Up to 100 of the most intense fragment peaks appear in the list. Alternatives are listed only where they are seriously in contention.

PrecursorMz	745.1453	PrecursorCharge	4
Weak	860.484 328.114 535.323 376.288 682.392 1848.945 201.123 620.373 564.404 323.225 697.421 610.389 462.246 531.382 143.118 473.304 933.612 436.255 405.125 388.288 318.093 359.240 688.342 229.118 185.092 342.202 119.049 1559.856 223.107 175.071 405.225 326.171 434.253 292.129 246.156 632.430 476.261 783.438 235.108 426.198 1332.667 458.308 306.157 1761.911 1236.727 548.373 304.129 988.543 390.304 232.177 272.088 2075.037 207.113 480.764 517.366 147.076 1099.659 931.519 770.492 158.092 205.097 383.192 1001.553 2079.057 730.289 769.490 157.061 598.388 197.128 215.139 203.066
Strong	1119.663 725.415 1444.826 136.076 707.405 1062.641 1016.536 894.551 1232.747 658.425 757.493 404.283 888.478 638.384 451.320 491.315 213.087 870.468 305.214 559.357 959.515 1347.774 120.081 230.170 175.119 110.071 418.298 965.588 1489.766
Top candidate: [+304.2071]-VSFSYAGLSSDDPDLGPAHVVTVIAR
Confidence in the match: 99%
Cleavages seen: 24 of 25; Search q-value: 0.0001; From protein: Transmembrane protein 43 (Tmem43, Q9DBS1); Location: 241-266; Organism: Mus musculus; Measured neutral mass: 2976.552 Da
Matched peaks: immonium H (110.071) | immonium F (120.081) | immonium Y (136.076) | SS-CO internal (147.076) | SS-H2O internal (157.061) | y1-NH3 (158.092) | SS internal (175.071) | y1 (175.119) | DP-CO internal (185.092) | LS internal (201.123) | SD internal (203.066) | SF-CO internal (207.113) | DP internal (213.087) | DL internal (229.118) | SF internal (235.108) | y2 (246.156) | YAG internal (292.129) | tag ion (305.214) | PAH internal (306.157) | SDD internal (318.093) | PDL internal (326.171) | DDP internal (328.114) | y3 (359.240) | a1 (376.288) | PDLG internal (383.192) | b1 (404.283) | SSDD internal (405.125) | PAHV internal (405.225) | y4 (458.308) | b2-H2O (473.304) | b2 (491.315) | y5 (559.357) | a3 (610.389) | b3-H2O (620.373) | b3 (638.384) | y6 (658.425) | a4 (697.421) | b4-H2O (707.405) | b4 (725.415) | y7 (757.493) | a5 (860.484) | b5-H2O (870.468) | b5 (888.478) | y8 (894.551) | a6 (931.519) | b6 (959.515) | y9 (965.588) | a7 (988.543) | b7 (1016.536) | y10 (1062.641) | y11 (1119.663) | y12 (1232.747) | y13 (1347.774) | y14 (1444.826) | y15 (1559.856) | y17 (1761.911) | y18 (1848.945)

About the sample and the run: Origin (species): Mus musculus. Conditions of this sample: material: chondrocytes; extract: total protein (unenriched); fraction: 07. The proteins were cleaved with trypsin. MS used: Orbitrap Fusion Lumos.